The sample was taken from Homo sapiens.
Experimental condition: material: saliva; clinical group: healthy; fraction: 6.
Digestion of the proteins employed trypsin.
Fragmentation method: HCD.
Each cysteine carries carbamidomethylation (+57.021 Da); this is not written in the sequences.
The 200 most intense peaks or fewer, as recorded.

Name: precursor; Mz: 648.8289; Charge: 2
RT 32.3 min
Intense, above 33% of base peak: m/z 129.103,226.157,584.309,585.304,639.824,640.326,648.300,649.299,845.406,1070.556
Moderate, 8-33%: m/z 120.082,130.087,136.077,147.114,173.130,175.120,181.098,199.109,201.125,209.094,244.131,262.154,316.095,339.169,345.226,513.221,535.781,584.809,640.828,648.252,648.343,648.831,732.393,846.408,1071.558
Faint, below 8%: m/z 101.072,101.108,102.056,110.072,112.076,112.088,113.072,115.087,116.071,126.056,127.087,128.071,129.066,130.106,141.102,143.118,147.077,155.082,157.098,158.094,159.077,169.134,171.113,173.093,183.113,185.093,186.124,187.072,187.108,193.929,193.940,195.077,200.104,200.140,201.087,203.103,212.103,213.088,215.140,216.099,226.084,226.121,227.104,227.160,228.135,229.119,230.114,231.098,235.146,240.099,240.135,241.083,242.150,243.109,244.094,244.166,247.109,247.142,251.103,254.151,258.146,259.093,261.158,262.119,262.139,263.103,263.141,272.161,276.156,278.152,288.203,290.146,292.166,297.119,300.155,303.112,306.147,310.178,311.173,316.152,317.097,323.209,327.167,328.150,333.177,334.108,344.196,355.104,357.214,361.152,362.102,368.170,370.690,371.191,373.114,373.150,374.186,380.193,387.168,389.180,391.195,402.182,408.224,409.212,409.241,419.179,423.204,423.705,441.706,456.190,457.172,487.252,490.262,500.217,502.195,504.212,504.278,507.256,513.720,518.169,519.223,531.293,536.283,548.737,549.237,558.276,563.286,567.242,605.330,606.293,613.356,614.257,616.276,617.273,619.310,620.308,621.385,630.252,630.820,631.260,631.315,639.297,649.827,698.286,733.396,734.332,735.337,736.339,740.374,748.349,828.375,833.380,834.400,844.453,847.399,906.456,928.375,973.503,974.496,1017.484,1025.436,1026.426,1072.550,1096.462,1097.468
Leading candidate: EPPKPEQ[Deamidated]VESR - 0.99
Modifications: deamidation on Q7
Calculated monoisotopic mass: 1295.6357 Da
Precursor mass error: +5.8 ppm
Share of listed intensity explained: 48%
Taxon: Homo sapiens
Measured neutral mass: 1295.643 Da
Order taken from the database: none
What each peak is:
- p-H2O^2, 639.824
- y7, 845.406
- int. PK, 226.157
- p-H2O^2+i, 640.326
- y10^2, 584.309
- y9, 1070.556
- y7+i, 846.408
- a2, 199.109
- y10^2+i, 584.809
- y9+i, 1071.558
- b2-H2O, 209.094
- y2, 262.154
- int. Q[Deamidated]V-CO, 201.125
- y1, 175.120
- p^2, 648.831
- p-H2O^2+2i, 640.828
- y9^2, 535.781
- b2, 227.104
- y8, 973.503
- y5, 619.310
- b3-H2O, 306.147
- int. PPK, 323.209
- a1, 102.056
- y9^2+i, 536.283
- int. PK+i, 227.160
- int. Q[Deamidated]V, 229.119
- b9-H2O, 1017.484
- y4, 490.262
- y3, 391.195
- y7^2, 423.204
- y6, 748.349
- int. EQ[Deamidated]-CO, 231.098
- y8^2, 487.252
- y1-NH3, 158.094
- int. EQ[Deamidated], 259.093
- int. EQ[Deamidated]-H2O, 241.083
- b8, 906.456
- immonium R-NH3, 112.088
- y7^2+i, 423.705
- y7-NH3, 828.375
- y5+i, 620.308
- int. VES, 316.152
- b5-H2O, 531.293
- immonium K, 101.108